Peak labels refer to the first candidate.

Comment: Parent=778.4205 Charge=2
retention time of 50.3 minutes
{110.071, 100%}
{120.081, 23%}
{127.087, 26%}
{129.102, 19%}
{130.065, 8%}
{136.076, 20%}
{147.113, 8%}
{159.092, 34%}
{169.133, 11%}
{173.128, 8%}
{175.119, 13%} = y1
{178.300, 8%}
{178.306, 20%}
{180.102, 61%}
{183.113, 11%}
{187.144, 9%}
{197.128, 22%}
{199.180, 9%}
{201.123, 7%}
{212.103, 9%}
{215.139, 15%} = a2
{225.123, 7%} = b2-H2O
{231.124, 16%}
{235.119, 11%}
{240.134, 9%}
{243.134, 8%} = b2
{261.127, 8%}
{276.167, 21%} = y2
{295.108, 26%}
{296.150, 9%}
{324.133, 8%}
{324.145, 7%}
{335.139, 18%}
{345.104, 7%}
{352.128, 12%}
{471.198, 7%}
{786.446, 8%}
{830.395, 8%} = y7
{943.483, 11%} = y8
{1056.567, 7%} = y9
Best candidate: EIGSLILEVNPDTR, fairly high
Modified residues: none | Formula: C67H114N18O24 | Precursor error: +0.7 ppm | Matched intensity: 14% | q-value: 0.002 | From protein: 18 kDa Sin3-associated polypeptide (O3P69_020473, A0AAW0TLW4) | Protein positions: 67-80 | Protein's organism: Scylla paramamosain | Observed mass: 1554.826 Da | Order not shown by the fragments: E1-I2, G3-L5, E8-D12

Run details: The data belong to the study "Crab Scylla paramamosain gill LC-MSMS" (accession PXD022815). organism=Scylla paramamosain. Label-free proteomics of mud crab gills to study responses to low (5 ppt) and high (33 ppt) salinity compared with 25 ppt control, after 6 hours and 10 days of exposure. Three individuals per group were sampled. enzyme=trypsin. The instrument in this experiment was Orbitrap Fusion Lumos; ions were fragmented by HCD.